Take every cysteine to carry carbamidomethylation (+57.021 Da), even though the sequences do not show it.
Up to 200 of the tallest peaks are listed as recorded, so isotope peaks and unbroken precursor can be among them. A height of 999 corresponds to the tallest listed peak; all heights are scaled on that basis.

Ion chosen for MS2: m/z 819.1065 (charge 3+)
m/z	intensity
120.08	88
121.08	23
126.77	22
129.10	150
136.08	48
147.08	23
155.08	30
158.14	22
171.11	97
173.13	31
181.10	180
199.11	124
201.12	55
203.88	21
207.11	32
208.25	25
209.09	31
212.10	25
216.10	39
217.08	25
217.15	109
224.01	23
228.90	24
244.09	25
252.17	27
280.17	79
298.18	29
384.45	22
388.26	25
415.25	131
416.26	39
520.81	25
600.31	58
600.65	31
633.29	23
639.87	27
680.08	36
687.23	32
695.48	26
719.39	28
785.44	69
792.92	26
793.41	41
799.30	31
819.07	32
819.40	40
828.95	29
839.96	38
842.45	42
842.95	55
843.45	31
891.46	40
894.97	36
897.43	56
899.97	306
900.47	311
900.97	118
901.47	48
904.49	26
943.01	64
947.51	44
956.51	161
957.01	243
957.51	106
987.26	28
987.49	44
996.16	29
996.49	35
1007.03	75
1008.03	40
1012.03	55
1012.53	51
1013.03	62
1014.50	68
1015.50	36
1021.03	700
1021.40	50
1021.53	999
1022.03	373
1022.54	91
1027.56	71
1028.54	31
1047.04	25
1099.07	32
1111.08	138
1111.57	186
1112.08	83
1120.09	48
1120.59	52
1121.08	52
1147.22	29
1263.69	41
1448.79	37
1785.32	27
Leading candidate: FSETGAGKHVPRAVFVDLEPTVV
Certainty: highly likely
Elemental formula: C112H175N29O33; Calculated mass: 2454.2907 Da; Error: +2.8 ppm; Bond coverage: 8 of 22; Measured neutral mass: 2454.298 Da; Peptide ends: one end was not made by the enzyme; Stretches of unproven order: F1-V10, P11-V14, P20-T21
Assigned peaks: imm. F (120.08); imm. F isotope (121.08); a2+ (207.11); y2+ (217.15); PTV-H2O internal (280.17); PTV internal (298.18); y4+ (415.25); y4+ isotope (416.26); b14++ (719.39); b15++ (792.92); b16++ (842.45); b16++ isotope (842.95); b16++ 2nd isotope (843.45); b17-NH3++ (891.46); b9-H2O+ (897.43); b17++ (899.97); b17++ isotope (900.47); b17++ 2nd isotope (900.97); b17++ 3rd isotope (901.47); b18-H2O++ (947.51); b18++ (956.51); b18++ isotope (957.01); b18++ 2nd isotope (957.51); b19-H2O++ (1012.03); b19-H2O++ isotope (1012.53); b19-H2O++ 2nd isotope (1013.03); b10+ (1014.50); b10+ isotope (1015.50); b19++ (1021.03); b19++ isotope (1021.53); b19++ 2nd isotope (1022.03); b19++ 3rd isotope (1022.54); b21-H2O++ (1111.08); b21-H2O++ isotope (1111.57); b21-H2O++ 2nd isotope (1112.08); b21++ (1120.09); b21++ isotope (1120.59); b21++ 2nd isotope (1121.08)

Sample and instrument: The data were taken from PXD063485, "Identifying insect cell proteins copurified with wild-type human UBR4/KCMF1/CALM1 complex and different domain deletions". Sample from Trichoplusia ni. The sample: strain: High Five cells; material: purified recombinant human UBR4/KCMF1/CALM1 complex with copurified insect proteins; extract: HisTrap affinity and size-exclusion purification. The digest was prepared with Asp-N. Acquisition details: instrument Orbitrap Exploris 480, fragmentation HCD.